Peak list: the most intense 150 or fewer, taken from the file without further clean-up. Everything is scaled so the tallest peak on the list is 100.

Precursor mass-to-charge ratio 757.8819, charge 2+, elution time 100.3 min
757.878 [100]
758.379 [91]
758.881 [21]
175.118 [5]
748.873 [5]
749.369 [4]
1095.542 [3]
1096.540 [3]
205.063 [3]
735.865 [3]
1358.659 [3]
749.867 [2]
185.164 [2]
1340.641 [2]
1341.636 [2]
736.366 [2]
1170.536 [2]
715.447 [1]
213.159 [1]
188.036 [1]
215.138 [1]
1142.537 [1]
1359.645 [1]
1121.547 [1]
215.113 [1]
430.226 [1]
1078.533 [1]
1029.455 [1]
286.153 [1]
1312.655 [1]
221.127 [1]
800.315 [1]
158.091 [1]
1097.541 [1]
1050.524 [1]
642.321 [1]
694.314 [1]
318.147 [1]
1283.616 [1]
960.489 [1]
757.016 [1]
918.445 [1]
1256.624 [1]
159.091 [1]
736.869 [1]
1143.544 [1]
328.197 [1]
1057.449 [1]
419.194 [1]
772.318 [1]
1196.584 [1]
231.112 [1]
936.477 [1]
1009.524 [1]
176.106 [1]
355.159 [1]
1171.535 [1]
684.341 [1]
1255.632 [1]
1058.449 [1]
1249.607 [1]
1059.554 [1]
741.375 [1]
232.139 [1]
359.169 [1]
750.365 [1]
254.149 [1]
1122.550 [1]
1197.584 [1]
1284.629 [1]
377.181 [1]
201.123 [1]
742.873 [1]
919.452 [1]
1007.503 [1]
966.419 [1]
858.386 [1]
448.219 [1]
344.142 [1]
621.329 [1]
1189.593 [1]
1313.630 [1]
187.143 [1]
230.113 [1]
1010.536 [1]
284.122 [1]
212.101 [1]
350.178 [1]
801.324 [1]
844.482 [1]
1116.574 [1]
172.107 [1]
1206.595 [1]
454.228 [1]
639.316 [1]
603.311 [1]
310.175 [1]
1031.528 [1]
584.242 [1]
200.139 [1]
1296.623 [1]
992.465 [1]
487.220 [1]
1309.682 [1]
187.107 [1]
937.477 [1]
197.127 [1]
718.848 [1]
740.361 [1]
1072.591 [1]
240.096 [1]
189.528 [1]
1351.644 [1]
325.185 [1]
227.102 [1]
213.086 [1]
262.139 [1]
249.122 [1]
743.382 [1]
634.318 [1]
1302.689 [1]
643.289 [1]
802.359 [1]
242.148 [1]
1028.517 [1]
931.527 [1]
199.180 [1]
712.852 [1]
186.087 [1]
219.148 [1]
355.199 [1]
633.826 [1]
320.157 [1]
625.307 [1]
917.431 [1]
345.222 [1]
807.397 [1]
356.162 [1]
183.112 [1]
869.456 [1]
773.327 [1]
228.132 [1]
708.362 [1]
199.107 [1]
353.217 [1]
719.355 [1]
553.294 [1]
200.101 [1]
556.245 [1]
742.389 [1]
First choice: unknown

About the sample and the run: Proteins were digested with trypsin. Instrument of acquisition: Q Exactive.